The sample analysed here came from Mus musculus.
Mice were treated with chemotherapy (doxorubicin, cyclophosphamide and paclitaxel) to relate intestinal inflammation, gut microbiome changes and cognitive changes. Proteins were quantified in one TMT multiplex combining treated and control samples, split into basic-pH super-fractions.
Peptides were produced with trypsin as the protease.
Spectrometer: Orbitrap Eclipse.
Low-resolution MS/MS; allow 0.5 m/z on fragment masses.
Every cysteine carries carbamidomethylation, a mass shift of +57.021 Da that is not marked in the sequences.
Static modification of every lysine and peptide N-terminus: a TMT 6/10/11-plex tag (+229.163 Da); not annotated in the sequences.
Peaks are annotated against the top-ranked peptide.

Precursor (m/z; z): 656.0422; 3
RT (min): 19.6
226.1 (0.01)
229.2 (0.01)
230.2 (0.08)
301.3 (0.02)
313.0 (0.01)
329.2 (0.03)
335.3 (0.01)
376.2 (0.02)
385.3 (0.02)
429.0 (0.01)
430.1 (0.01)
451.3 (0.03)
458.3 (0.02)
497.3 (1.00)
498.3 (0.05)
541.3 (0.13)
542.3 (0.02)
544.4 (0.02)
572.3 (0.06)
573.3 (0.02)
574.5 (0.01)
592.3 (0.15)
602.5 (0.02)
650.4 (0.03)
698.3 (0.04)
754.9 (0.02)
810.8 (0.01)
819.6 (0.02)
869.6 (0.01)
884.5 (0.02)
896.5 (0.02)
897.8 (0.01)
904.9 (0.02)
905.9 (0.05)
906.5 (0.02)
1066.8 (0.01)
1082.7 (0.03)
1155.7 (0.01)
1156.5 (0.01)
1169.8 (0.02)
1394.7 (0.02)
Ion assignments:
1082.7  y7
1169.8  y8
698.3  y10++
329.2  b1
458.3  b2
572.3  b3
650.4  precursor-H2O+++
573.3  b3 iso1
Top hit: VENPQSPENKPLR - fairly confident
Formula: C80[13C]8H146N22[15N]2O26 | Precursor error: -0.1 ppm | Intensity explained: 12% | Bond coverage: 5 of 12 | From protein: Cadherin-17 (Cdh17, Q9R100) | Location: 814-826 | Order not fixed by the main ion series: P4-Q5, P7-R13